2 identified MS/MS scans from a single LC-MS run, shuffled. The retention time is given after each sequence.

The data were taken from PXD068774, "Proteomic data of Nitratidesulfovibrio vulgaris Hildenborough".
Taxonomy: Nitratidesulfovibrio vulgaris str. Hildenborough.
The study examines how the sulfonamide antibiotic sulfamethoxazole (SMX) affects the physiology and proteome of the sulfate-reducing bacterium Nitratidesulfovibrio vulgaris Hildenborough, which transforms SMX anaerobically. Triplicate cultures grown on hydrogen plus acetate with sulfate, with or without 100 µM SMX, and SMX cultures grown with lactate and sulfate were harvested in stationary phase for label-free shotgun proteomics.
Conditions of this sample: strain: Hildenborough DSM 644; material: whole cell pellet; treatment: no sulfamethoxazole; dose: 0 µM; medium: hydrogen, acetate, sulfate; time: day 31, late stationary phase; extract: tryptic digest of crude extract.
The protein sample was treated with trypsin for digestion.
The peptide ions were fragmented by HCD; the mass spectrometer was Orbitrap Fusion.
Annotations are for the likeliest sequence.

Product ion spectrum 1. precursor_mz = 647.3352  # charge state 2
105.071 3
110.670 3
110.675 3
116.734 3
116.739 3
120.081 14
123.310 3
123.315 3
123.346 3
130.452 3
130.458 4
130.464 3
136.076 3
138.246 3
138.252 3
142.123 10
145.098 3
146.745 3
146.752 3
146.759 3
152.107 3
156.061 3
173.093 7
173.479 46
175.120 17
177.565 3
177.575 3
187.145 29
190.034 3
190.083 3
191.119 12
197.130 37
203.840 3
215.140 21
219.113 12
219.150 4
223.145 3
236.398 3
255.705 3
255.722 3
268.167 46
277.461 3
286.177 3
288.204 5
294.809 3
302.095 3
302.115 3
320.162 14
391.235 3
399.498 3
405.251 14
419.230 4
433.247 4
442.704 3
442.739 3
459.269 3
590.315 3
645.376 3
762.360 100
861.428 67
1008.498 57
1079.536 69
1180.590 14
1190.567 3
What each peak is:
y1 +R	175.120
y4 +NAV	459.269
y5 +M	590.315
y7 +DG	762.360
y8 +V	861.428
y9 +F	1008.498
y10 +A	1079.536
y11 +T	1180.590
b2 +IT	215.140
b3 +A	286.177
b4 +F	433.247
b2-18	197.130
b3-18	268.167
a2	187.145
a4	405.251
internal TA-28	145.098
internal TA	173.093
internal AF-28	191.119
internal AF	219.113
internal TAF	320.162
internal TAFV	419.230
F immonium	120.081
Top candidate: ITAFVDGMNAVR, high
Recorded at 59.6 min

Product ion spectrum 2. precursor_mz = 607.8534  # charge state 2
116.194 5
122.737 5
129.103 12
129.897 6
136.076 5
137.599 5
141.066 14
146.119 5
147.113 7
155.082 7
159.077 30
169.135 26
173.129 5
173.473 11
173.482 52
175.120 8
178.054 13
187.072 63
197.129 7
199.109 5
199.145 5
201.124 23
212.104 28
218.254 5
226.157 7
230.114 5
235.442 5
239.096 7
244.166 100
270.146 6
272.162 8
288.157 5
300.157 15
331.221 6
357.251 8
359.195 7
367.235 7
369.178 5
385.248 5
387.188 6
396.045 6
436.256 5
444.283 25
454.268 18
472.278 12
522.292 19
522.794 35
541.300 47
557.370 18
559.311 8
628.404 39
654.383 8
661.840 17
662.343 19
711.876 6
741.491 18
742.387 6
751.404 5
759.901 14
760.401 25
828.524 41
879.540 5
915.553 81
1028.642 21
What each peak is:
y1 +K	147.113
y2 +P	244.166
y3 +I	357.251
y4 +S	444.283
y5 +I	557.370
y6 +A	628.404
y7 +L	741.491
y8 +S	828.524
y9 +S	915.553
y10 +I	1028.642
b2 +GE	187.072
b3 +I	300.157
b4 +S	387.188
y1-18	129.103
y2-18	226.157
b4-18	369.178
a2	159.077
a3	272.162
a4	359.195
internal IS-28	173.129
internal IS	201.124
internal ISS-18	270.146
internal ISS	288.157
internal SLAI	385.248
Top candidate: GEISSLAISIPK, high
Recorded at 67.1 min